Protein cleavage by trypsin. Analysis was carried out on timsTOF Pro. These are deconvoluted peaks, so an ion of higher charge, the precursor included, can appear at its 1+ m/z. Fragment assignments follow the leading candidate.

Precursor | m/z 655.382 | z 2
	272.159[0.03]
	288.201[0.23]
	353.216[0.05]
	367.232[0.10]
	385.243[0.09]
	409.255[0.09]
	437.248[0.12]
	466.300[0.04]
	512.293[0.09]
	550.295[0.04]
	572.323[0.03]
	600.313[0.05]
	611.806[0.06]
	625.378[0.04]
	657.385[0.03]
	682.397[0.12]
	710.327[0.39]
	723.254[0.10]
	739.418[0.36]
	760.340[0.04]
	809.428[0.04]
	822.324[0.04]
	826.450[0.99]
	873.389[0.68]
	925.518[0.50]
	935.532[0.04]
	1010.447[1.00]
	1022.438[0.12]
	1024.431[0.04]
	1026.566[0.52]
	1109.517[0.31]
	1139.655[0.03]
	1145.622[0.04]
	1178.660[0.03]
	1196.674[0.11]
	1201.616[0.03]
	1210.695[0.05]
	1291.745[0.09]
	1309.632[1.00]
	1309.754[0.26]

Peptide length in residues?
A total of 13 residues.

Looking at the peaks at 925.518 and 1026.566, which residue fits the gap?
The gap amounts to 101.048; the matching residue is threonine (T) at residue mass 101.048.

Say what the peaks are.
y8 at 826.45 | y10 at 1026.57 | y9 at 925.52 | y7 at 739.42 | prec at 1309.75 | y6 at 682.40 | y12 at 1196.67 | b4-H2O at 367.23 | y4 at 512.29 | b4 at 385.24 | b5-H2O at 466.30 | y5 at 625.38 | y8-NH3 at 809.43 | b10 at 935.53 | internal-GIT at 272.16 | y12-H2O at 1178.66 | y11 at 1139.66

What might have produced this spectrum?
1. LGITVSGGIHISR - 99%

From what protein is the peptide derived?
Fatty acid synthase (Fasn, P19096), residues 1085 to 1097.

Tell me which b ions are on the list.
b4 and b10.